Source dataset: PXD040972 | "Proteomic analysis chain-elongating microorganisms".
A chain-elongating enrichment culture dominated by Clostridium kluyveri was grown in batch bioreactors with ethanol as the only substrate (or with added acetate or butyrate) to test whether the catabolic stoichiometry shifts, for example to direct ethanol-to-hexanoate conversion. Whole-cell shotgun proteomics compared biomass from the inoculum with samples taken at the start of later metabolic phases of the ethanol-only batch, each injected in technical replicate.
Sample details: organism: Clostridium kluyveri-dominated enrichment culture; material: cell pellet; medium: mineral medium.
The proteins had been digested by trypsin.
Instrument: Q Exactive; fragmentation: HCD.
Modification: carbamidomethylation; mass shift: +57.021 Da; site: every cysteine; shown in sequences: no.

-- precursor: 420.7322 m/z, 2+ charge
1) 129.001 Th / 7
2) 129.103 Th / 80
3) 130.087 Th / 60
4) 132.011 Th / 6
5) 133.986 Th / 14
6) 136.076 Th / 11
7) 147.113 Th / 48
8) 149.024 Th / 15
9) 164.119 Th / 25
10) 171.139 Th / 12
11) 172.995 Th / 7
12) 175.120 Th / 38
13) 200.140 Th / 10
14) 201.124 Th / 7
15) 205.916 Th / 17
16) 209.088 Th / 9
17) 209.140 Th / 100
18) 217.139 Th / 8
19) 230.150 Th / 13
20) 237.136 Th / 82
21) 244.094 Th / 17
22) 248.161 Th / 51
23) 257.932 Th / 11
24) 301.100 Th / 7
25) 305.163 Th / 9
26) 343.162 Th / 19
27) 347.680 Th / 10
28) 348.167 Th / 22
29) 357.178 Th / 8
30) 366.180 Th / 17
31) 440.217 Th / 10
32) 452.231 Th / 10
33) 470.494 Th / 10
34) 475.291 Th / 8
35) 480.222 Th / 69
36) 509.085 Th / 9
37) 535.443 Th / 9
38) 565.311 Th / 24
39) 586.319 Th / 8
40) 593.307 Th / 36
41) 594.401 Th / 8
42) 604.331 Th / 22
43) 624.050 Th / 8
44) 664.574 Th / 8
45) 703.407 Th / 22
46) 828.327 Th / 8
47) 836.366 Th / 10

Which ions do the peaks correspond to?
mz,ion
147.113,y1
248.161,y2
475.291,y4
604.331,y5
703.407,y6
237.136,b2
366.180,b3
480.222,b4
593.307,b5
347.680,b6(2+)
129.103,y1-H2O
130.087,y1-NH3
230.150,y2-H2O
586.319,y5-H2O
348.167,b3-H2O
209.140,a2
565.311,a5
244.094,internal-EN
343.162,internal-VEN
357.178,internal-ENI

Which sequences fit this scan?
- HVENITK (confidence 99%)

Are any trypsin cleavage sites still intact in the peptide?
None present.

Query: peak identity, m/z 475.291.
m/z 475.291: y4, the last 4 residues (NITK), charge 1+.

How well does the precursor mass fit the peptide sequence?
The expected m/z is 420.7323, making the error -0.3 ppm.